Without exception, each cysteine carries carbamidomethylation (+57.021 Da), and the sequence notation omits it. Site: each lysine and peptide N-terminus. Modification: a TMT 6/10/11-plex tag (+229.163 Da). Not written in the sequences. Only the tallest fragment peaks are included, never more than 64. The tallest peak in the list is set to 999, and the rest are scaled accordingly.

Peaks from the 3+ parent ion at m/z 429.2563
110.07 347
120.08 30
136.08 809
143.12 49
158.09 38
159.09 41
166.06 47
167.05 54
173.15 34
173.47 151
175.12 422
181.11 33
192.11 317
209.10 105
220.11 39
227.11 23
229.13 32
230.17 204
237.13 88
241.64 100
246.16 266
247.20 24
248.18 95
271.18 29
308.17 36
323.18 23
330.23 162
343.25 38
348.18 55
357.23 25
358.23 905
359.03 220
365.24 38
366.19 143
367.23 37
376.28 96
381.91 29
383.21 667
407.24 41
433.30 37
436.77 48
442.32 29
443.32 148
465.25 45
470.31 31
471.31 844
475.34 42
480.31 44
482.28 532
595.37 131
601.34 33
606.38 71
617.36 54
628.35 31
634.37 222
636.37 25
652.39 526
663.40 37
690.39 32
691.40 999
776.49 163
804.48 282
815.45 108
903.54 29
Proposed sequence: QLYGLVHAR
Match probability: 99%
Formula: C56[13C]4H97N16[15N]O14
Error: -2.7 ppm
Cleavages seen: 8 of 8
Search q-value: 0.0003
Protein: Enzyme regulator-like protein (CTHT_0010000, G0S0H1)
Position in protein: 1637-1645
Neutral mass: 1284.747 Da
Fragment ions:
175.12  y1 +R
246.16  y2 +A
383.21  y3 +H
192.11  y3²⁺
482.28  y4 +V
241.64  y4²⁺
595.37  y5 +L
652.39  y6 +G
815.45  y7 +Y
358.23  b1 +Q
471.31  b2 +L
634.37  b3 +Y
691.40  b4 +G
804.48  b5 +L
903.54  b6 +V
158.09  y1-NH3
229.13  y2-NH3
366.19  y3-NH3
465.25  y4-NH3
330.23  a1
443.32  a2
606.38  a3
663.40  a4
776.49  a5
181.11  internal-HA-CO
209.10  internal-HA
237.13  internal-VH
308.17  internal-VHA
407.24  internal-GLVH
110.07  immonium H
136.08  immonium Y
230.17  whole tag

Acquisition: Source species: Thermochaetoides thermophila. Recorded for this sample: strain: CGMCC 3.17990; material: mycelium; medium: CCM medium; time: 3 days growth; temperature: 30, 50 and 55 °C mixed in one TMT set; fraction: 13. Protease: trypsin. Fragmentation by HCD; spectra measured on Q Exactive Plus.